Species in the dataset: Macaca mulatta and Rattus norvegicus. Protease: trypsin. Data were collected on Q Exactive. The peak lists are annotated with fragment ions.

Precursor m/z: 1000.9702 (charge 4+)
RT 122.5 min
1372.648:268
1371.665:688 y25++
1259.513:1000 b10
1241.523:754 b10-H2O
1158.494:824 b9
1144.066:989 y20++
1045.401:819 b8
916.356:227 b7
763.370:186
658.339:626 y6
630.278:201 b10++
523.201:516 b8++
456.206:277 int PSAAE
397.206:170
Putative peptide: MEFHDQQELTPSAAEPLDTKEEESEKQSKPGEDLK
Match confidence: 0.60
Competing matches: anything else 0.40
Neutral mass: 3999.852 Da